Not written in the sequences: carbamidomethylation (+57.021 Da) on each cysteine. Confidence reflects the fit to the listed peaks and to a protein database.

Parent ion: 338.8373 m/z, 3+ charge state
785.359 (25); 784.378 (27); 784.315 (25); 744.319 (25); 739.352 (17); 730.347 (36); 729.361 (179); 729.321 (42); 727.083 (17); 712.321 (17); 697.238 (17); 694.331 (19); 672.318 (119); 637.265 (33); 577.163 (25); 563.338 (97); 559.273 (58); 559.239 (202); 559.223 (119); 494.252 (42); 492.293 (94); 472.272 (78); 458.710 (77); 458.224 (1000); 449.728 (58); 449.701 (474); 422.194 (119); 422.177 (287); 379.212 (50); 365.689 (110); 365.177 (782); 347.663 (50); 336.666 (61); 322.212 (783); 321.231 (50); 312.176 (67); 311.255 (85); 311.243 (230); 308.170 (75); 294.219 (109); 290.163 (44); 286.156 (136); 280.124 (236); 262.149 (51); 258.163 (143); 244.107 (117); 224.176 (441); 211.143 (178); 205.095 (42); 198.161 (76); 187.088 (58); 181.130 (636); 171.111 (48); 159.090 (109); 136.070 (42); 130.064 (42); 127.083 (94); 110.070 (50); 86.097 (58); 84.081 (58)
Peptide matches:
1. VWGLHCSR (prob. 99%)
Modified residues: only the fixed ones
Calculated mass: 1013.4865 Da
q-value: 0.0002
Organism: Homo sapiens
Neutral mass: 1013.490 Da
Order not fixed by the main ion series: S7-R8
Identified fragments:
785.359 (25) "unassigned"; 784.378 (27) "unassigned"; 784.315 (25) "unassigned"; 744.319 (25) "unassigned"; 739.352 (17) "unassigned"; 730.347 (36) "unassigned"; 729.361 (179) "unassigned"; 729.321 (42) "unassigned"; 727.083 (17) "unassigned"; 712.321 (17) "y6-NH3"; 697.238 (17) "unassigned"; 694.331 (19) "unassigned"; 672.318 (119) "y5"; 637.265 (33) "unassigned"; 577.163 (25) "unassigned"; 563.338 (97) "unassigned"; 559.273 (58) "unassigned"; 559.239 (202) "y4"; 559.223 (119) "unassigned"; 494.252 (42) "int(WGLH)"; 492.293 (94) "unassigned"; 472.272 (78) "unassigned"; 458.710 (77) "unassigned"; 458.224 (1000) "y7^2"; 449.728 (58) "unassigned"; 449.701 (474) "y7-NH3^2"; 422.194 (119) "unassigned"; 422.177 (287) "y3"; 379.212 (50) "unassigned"; 365.689 (110) "unassigned"; 365.177 (782) "y6^2"; 347.663 (50) "unassigned"; 336.666 (61) "y5^2"; 322.212 (783) "unassigned"; 321.231 (50) "unassigned"; 312.176 (67) "unassigned"; 311.255 (85) "unassigned"; 311.243 (230) "unassigned"; 308.170 (75) "int(GLH)"; 294.219 (109) "unassigned"; 290.163 (44) "unassigned"; 286.156 (136) "b2"; 280.124 (236) "y4^2"; 262.149 (51) "y2"; 258.163 (143) "a2"; 244.107 (117) "int(WG)"; 224.176 (441) "unassigned"; 211.143 (178) "unassigned"; 205.095 (42) "unassigned"; 198.161 (76) "unassigned"; 187.088 (58) "unassigned"; 181.130 (636) "unassigned"; 171.111 (48) "int(GL)"; 159.090 (109) "imm W"; 136.070 (42) "unassigned"; 130.064 (42) "unassigned"; 127.083 (94) "unassigned"; 110.070 (50) "imm H"; 86.097 (58) "imm L/I"; 84.081 (58) "unassigned"

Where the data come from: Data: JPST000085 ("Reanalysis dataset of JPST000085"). Sample source (organism): Homo sapiens. The sample: strain: 585A1 induced pluripotent stem cell line; material: cells. The enzyme used for digestion was trypsin. Analysis was carried out on TripleTOF 5600.